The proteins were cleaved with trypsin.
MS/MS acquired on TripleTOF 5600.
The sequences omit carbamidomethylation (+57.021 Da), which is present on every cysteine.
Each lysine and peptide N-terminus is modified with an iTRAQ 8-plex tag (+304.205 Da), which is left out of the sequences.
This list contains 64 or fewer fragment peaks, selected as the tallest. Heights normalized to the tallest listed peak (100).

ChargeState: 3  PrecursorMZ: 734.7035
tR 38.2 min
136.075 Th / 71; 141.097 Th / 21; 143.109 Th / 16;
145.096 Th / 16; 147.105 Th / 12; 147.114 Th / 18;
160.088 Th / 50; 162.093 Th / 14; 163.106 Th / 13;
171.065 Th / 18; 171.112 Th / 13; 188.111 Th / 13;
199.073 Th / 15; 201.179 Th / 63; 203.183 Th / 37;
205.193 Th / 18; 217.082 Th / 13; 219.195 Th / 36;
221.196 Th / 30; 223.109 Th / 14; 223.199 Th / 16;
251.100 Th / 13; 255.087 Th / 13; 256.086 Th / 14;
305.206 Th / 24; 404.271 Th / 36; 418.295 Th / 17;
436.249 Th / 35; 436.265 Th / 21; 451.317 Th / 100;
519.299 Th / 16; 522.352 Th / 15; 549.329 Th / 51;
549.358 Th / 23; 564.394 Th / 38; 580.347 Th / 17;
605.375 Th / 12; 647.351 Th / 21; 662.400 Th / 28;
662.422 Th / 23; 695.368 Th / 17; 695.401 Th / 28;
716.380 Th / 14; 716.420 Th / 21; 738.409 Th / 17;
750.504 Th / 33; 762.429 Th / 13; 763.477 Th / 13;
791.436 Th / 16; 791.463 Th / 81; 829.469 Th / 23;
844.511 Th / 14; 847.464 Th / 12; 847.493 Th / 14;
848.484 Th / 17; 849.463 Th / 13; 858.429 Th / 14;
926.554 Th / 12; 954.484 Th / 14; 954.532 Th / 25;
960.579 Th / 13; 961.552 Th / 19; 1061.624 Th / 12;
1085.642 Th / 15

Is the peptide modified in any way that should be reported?
Negative.

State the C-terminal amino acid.
Lysine (K)

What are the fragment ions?
  451.32 y1
  695.40 y3
  436.25 b1
  549.33 b2
  662.42 b3
  791.46 b4
  954.53 b5
  136.08 immonium Y

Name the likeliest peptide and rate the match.
MLLEYTDSSYDEK - firm

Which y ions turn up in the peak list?
y1 and y3.